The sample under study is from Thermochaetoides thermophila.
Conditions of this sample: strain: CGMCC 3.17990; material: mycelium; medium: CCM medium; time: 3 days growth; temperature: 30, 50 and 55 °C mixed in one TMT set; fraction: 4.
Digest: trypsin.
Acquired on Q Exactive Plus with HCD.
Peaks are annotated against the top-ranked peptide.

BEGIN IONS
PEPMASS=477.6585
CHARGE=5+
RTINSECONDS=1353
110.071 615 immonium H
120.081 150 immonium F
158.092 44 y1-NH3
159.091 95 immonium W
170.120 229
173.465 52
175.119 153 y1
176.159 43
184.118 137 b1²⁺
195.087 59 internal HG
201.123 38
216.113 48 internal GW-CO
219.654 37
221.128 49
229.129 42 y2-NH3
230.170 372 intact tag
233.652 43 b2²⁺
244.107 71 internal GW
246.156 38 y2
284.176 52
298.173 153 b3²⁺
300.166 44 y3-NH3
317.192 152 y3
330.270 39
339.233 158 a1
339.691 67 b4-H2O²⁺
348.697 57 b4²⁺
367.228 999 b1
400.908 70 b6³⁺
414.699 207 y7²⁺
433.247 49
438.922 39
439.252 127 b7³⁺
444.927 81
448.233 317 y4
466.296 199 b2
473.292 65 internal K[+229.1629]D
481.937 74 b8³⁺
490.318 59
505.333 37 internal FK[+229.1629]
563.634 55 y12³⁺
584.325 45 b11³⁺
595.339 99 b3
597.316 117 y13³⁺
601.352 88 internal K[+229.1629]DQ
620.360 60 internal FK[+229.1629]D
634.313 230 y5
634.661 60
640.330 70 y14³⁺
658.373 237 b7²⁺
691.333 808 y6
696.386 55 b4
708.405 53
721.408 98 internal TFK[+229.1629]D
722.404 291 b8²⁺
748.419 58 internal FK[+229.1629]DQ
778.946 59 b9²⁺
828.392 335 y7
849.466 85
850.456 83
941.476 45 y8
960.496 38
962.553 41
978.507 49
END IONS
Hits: {"[+229.1629]-HVETFK[+229.1629]DQIHGWMAAR": "firm, 99%"}
Calculated mass: 2383.2625 Da; Precursor mass error: -2.7 ppm; Matched intensity: 86%; Cleavages seen: 14 of 15; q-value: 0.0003; From protein: Dienelactone hydrolase domain-containing protein (CTHT_0013300, G0S1E4); Location: 299-314; Stretches of unproven order: F5-K6